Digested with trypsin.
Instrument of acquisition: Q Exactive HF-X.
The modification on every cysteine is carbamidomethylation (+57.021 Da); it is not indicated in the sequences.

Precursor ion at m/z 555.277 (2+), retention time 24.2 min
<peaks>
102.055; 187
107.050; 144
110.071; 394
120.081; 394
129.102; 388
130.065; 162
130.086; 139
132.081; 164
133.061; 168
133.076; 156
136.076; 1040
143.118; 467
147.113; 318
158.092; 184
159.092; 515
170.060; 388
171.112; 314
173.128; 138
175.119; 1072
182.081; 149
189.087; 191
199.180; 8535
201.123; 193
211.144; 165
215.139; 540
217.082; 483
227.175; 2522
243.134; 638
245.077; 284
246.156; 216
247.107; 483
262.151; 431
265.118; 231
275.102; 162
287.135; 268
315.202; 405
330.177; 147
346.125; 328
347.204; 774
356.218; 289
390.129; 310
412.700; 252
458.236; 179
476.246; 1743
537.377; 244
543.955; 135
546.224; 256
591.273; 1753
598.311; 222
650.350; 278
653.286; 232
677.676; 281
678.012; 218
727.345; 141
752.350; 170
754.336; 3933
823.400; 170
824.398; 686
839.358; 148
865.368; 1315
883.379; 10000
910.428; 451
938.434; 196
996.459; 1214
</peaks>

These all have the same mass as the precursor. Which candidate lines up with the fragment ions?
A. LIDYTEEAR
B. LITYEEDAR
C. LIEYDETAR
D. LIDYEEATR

LIEYDETAR, candidate C. A count of matched b and y ions gives 5 for A, 5 for B, 10 for C and 6 for D.

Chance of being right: 0.99
Peak annotations:
| m/z | ion |
|---|---|
| 883.379 | y7 |
| 199.180 | a2 |
| 754.336 | y6 |
| 227.175 | b2 |
| 591.273 | y5 |
| 476.246 | y4 |
| 865.368 | y7-H2O |
| 996.459 | y8 |
| 175.119 | y1 |
| 136.076 | immonium Y |
| 347.204 | y3 |
| 243.134 | internal IE |
| 215.139 | internal IE-CO |
| 217.082 | internal DE-CO |
| 346.125 | internal DET |
| 356.218 | b3 |
| 245.077 | internal DE |
| 287.135 | y5-H2O^2 |
| 246.156 | y2 |
| 102.055 | immonium E |
| 158.092 | y1-NH3 |
| 458.236 | y4-H2O |
| 330.177 | y3-NH3 |